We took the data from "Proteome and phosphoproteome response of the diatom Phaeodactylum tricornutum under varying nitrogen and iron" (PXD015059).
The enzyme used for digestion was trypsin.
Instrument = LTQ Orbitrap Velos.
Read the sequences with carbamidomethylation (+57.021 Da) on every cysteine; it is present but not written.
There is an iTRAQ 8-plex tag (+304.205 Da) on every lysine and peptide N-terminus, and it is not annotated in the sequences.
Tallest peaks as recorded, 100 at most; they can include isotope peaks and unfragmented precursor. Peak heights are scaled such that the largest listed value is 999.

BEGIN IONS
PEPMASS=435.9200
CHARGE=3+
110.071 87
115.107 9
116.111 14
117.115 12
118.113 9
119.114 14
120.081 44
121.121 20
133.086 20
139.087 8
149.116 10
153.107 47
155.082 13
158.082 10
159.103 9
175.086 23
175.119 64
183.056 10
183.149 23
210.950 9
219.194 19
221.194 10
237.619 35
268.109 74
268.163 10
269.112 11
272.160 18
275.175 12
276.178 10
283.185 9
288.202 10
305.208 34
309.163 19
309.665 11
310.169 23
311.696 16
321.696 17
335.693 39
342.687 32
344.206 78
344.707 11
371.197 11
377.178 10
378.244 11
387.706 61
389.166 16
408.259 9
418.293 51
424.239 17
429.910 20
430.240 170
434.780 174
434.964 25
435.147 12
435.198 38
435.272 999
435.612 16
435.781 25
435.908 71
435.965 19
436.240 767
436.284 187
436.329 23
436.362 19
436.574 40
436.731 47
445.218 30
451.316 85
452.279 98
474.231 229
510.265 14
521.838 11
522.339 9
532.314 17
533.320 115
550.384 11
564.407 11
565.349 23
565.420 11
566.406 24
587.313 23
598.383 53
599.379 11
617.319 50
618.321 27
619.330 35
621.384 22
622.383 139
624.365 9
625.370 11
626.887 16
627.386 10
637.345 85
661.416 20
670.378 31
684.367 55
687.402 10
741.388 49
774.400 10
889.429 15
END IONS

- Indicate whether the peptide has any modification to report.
  Negative.

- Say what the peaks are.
  115.107 = reporter, 116.111 = reporter, 117.115 = reporter, 118.113 = reporter, 119.114 = reporter, 121.121 = reporter, 175.119 = y1, 237.619 = y4^2, 268.163 = int LGP, 342.687 = y6^2, 371.197 = y7^2, 377.178 = y3, 430.240 = p-NH3^3, 452.279 = b1, 474.231 = y4, 587.313 = y5, 622.383 = b3, 684.367 = y6, 741.388 = y7

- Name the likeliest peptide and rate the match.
  FLGPLPSDR [high, 99%]

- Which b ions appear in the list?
  b1 and b3.

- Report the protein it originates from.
  UBA domain-containing protein (PTTT1_LOCUS29235, A0A8J9SYM9), residues 85 to 93.